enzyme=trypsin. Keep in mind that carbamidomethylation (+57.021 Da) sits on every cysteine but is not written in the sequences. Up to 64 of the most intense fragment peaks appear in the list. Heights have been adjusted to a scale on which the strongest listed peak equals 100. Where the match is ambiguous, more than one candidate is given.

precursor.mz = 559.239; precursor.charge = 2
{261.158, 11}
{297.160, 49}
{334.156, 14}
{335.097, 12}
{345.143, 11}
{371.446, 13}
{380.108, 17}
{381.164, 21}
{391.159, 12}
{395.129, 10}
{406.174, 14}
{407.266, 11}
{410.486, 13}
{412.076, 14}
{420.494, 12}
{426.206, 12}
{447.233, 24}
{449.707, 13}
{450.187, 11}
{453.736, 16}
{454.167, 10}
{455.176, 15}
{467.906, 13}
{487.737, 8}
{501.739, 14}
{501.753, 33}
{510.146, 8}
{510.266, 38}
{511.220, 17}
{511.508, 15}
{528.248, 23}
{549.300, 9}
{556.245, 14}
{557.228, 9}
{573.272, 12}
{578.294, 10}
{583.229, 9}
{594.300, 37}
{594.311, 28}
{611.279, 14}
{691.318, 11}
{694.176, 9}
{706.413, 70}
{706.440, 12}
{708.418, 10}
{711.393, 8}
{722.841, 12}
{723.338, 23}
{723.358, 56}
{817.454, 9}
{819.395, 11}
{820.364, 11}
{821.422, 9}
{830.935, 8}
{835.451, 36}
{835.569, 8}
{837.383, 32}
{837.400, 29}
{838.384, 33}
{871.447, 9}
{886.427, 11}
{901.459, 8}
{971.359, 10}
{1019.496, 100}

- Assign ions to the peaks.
  447.23 (y3+); 594.30 (y4+); 723.34 (y5+); 837.38 (y6+); 395.13 (b3+); 971.36 (b7+); 820.36 (y6-NH3+); 391.16 (NEF internal); 838.38 (y6+ isotope)

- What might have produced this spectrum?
  1) S[Phospho]INEFWNK (very strong)

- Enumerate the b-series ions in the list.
  b3 and b7.

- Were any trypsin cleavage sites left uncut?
  It has none.